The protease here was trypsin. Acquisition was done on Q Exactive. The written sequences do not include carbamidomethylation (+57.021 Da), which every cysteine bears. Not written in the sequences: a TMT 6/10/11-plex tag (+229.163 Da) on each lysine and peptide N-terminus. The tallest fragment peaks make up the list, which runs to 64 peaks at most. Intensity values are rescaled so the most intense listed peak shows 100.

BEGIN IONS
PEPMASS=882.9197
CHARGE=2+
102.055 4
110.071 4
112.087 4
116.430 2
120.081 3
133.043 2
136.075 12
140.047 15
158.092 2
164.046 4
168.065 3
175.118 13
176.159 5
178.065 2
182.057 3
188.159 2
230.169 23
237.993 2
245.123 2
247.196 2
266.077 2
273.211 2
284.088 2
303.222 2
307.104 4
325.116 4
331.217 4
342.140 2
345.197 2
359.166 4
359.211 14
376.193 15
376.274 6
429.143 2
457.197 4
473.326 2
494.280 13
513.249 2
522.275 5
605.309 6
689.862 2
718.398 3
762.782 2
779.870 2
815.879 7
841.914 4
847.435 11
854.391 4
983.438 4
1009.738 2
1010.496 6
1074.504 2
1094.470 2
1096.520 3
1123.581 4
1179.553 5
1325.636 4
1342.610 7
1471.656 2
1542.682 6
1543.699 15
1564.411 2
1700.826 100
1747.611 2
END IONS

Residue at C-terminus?
Arginine (R)

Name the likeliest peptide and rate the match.
EYM[Oxidation]LEYLSDNSR, 99%

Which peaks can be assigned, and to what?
{"102.055": "Imm-E", "112.087": "Imm-R-NH3", "136.075": "Imm-Y", "158.092": "y1-NH3", "175.118": "y1", "230.169": "tag ion", "245.123": "y2-NH3", "331.217": "a1", "359.166": "y3-NH3", "359.211": "b1", "376.193": "y3", "494.280": "a2", "522.275": "b2", "605.309": "b3-CH4SO", "718.398": "b4-CH4SO", "847.435": "b5-CH4SO", "854.391": "y7", "983.438": "y8", "1010.496": "b6-CH4SO", "1074.504": "b6", "1096.520": "y9", "1123.581": "b7-CH4SO", "1179.553": "y10-CH4SO", "1325.636": "b9-CH4SO"}

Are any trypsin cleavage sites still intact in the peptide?
None.

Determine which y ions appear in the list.
y1, y3, y7, y8 and y9.

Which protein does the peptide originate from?
Phosphoinositide phospholipase C (NEMVEDRAFT_v1g103663, A7S421), residues 13 to 24.

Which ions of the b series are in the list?
b1, b2 and b6.